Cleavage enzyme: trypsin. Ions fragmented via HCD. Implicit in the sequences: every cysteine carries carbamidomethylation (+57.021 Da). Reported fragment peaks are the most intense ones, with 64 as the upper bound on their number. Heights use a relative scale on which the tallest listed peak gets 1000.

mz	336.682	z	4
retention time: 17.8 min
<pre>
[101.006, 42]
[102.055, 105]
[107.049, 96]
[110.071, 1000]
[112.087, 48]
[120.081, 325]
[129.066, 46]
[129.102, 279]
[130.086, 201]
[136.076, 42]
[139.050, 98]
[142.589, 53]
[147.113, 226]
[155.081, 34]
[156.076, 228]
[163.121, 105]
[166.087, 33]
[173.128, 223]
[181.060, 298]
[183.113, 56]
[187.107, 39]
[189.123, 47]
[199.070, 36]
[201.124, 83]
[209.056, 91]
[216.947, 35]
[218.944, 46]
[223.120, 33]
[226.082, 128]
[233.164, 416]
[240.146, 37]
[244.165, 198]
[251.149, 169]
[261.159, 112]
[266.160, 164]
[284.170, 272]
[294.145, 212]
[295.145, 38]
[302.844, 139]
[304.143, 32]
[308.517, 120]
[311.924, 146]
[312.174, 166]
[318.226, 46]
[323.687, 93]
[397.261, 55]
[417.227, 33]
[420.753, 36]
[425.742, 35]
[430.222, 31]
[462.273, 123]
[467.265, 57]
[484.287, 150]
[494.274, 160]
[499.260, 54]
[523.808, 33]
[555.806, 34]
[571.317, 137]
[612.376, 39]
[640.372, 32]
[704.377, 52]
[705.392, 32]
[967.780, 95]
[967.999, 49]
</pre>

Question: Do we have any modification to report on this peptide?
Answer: Affirmative: oxidation on M4.

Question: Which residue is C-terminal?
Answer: That is lysine (K).

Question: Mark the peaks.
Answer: 147.113 y1, 284.170 y2, 142.589 y2++, 397.261 y3, 484.287 y4, 571.317 y5, 420.753 y7++, 494.274 y8++, 129.102 y1-H2O, 130.086 y1-NH3, 266.160 y2-H2O, 467.265 y4-NH3, 462.273 y8-CH4SO++, 226.082 b2-H2O, 102.055 a1, 417.227 internal-IM(+15.99)R, 110.071 H immonium, 112.087 R-NH3 immonium

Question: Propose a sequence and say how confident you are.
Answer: ENIM(+15.99)RLSSLHK
ID confidence: 99%

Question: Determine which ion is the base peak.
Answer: The annotation at m/z 110.071 is H immonium, which stands for the immonium ion of histidine.

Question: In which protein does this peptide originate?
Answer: UDP-glucuronosyltransferase 1A7 (UGT1A7, Q9HAW7), residues 435 to 445 (shared; other genes: 8).

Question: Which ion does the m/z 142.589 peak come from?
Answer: Peak m/z 142.589 -> y2++: the last 2 residues (HK), charge 2+.

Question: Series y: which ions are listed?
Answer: y1, y2, y3, y4, y5, y7 and y8.